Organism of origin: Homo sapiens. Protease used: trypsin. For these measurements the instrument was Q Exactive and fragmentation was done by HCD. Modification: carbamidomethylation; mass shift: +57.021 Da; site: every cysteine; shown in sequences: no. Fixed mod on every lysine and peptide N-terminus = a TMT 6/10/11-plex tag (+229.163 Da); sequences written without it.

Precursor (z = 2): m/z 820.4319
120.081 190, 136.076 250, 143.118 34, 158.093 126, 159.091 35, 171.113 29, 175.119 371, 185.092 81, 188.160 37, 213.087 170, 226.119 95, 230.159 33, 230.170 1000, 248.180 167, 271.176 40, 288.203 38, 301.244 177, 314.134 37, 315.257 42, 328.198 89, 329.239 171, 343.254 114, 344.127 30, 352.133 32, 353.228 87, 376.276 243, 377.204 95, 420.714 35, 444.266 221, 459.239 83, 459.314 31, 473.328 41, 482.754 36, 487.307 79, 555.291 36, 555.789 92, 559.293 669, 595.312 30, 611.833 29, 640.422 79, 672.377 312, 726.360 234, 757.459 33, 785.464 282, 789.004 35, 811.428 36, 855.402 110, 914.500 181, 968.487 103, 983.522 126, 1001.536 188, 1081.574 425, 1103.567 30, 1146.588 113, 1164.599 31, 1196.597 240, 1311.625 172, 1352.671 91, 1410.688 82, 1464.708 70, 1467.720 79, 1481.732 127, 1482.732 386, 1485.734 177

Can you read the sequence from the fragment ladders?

With m/z 820.4319 and charge 2+, the precursor has a neutral mass of 1638.849 Da.

Start at 19.018 (water plus a proton) and follow the y series from the C-terminus:
y1 175.119: +156.101 = R
y2 288.203: +113.084 = L/I
y ion 726.360: +438.157 = an unresolved gap
y ion 855.402: +129.042 = E
y ion 968.487: +113.085 = L/I
y ion 1081.574: +113.087 = L/I
y ion 1196.597: +115.023 = D
y ion 1311.625: +115.028 = D
MH+ exceeds the last y ion by 328.23, corresponding to V with the terminal +229.16

Take a proton (1.007) as the start and read the b series from the N-terminus:
b1 329.239: +328.232 = V with the terminal +229.16
b2 444.266: +115.027 = D
b3 559.293: +115.027 = D
b4 672.377: +113.084 = L/I
b5 785.464: +113.087 = L/I
b6 914.500: +129.036 = E
b7 1001.536: +87.036 = S
b8 1164.599: +163.063 = Y
b10 1352.671: +188.072 = a gap (could be G + M, or S + T, in either order)
Between the last b ion and the whole peptide (MH+ - H2O): 269.17 = a gap (could be L/I + R, in either order)

Sequence with mass gaps: VDDLLESY[188.072]LR. I and L are not distinguished.

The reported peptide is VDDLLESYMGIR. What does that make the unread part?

188.072: MG, 188.062 by calculation
Peptide mass: 1638.849 Da (calculated).

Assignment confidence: 99%
Matched peaks:
imm Y	136.08
internal GI-28	143.12
y1-17	158.09
internal GI	171.11
y1	175.12
tag ion	230.17
y2-17	271.18
y2	288.20
a1	301.24
y3-17	328.20
b1	329.24
internal YMG	352.13
b2	444.27
y4-17	459.24
b3	559.29
b4	672.38
y6	726.36
b5	785.46
precursor-18(2+)	811.43
y7	855.40
b6	914.50
y8	968.49
b7-18	983.52
b7	1001.54
y9	1081.57
b8-18	1146.59
b8	1164.60
y10	1196.60
y11	1311.63
b10	1352.67